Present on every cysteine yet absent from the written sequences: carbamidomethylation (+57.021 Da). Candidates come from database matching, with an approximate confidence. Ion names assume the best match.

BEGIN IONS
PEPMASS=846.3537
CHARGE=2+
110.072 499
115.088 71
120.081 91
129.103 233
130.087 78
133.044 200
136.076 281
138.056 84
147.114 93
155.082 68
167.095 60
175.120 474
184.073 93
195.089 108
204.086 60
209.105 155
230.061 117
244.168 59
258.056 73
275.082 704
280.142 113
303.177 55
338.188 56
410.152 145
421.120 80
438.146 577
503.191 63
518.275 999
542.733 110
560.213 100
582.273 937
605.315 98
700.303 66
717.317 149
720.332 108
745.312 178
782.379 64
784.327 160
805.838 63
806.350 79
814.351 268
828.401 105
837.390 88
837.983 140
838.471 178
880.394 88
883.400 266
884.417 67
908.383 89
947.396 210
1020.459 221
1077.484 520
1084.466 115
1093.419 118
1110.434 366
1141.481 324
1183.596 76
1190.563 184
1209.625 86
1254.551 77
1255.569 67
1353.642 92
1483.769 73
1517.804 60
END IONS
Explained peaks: y1 = 175.120 | y2 = 338.188 | y4 = 582.273 | y6 = 784.327 | y7 = 947.396 | y8 = 1084.466 | y8^2 = 542.733 | y9 = 1141.481 | y10 = 1254.551 | b2 = 275.082 | b3 = 438.146 | b6 = 745.312 | b7 = 908.383 | b9 = 1110.434 | y4-CH4SO = 518.275 | y6-CH4SO = 720.332 | y7-CH4SO = 883.400 | y8-CH4SO = 1020.459 | y9-CH4SO = 1077.484 | y10-CH4SO = 1190.563 | y11-H2O^2 = 700.303 | b2-NH3 = 258.056 | b3-NH3 = 421.120 | b9-NH3 = 1093.419 | a1 = 133.044 | a3 = 410.152 | a6 = 717.317 | precursor-CH4SO^2 = 814.351 | internal-GH-CO = 167.095 | internal-GH = 195.089 | internal-HYSD = 503.191 | Imm-H = 110.072 | Imm-Y = 136.076
Best candidate: CNYLGHYSDPM[Oxidation]YR, very strong
Calculated mass: 1690.6868 Da | Error: +3.6 ppm | Bonds covered: 9 of 12 | Source protein: Thrombospondin-1 (THBS1, P07996) | Neutral mass: 1690.693 Da

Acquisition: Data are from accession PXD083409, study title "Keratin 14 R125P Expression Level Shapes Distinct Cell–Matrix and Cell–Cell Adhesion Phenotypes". The specimen is from Homo sapiens. Experimental condition: material: integrin adhesion complexes from keratinocytes; time: 72 h culture; extract: DTBP-crosslinked integrin adhesion complex isolation, in-gel trypsin digestion. The peptides result from digestion with trypsin. The instrument used was Q Exactive HF.